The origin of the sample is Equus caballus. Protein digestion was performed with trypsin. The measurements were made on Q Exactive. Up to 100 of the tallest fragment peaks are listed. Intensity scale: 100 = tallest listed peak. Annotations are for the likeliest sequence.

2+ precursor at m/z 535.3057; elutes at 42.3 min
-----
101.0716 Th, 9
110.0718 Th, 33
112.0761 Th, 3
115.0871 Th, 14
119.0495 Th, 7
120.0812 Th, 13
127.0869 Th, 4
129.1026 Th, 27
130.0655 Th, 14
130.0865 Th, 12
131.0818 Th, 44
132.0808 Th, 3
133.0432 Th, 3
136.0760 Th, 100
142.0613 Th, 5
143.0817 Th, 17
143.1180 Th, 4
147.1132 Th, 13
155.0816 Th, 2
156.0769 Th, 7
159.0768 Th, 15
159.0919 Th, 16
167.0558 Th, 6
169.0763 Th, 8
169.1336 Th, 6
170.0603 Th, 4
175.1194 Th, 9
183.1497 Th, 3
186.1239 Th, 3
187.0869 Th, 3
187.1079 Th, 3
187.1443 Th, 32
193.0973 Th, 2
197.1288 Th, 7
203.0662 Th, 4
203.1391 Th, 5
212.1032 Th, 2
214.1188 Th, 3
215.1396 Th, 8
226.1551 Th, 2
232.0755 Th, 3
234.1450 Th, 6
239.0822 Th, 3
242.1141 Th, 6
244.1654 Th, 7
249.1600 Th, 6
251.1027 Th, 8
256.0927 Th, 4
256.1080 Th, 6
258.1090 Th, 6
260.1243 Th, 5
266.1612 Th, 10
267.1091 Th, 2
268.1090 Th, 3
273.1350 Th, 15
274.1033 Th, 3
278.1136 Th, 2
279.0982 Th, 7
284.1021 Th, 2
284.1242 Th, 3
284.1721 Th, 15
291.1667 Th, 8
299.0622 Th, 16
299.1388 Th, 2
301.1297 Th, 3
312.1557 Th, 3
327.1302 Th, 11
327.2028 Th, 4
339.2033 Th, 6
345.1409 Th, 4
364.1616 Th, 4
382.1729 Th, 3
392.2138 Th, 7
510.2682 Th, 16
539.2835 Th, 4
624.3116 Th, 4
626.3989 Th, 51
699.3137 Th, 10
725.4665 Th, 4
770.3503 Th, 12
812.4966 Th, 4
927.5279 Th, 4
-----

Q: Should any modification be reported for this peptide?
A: Negative.

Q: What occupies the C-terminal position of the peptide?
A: It is arginine (R).

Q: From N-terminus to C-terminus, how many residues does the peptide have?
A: A total of 10 residues.

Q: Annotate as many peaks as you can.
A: 175.1194 -> y1+, 626.3989 -> y5+, 725.4665 -> y6+, 812.4966 -> y7+, 927.5279 -> y8+, 143.0817 -> b2+, 258.1090 -> b3+, 345.1409 -> b4+, 327.1302 -> b4-H2O+, 115.0871 -> a2+, 101.0716 -> Imm-Q

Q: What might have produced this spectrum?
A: AADSVPLQLR (confidence 0.99)

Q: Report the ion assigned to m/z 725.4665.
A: The ion observed at m/z 725.4665 is y6+. It represents the last 6 residues (VPLQLR), charge 1+.

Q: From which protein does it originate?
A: Apolipoprotein M (APOM, A0A9L0SLS8), residues 74 to 83.

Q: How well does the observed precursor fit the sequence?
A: The calculated m/z comes out at 535.3037, for an error of +3.8 ppm.

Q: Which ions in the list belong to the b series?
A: b2, b3 and b4.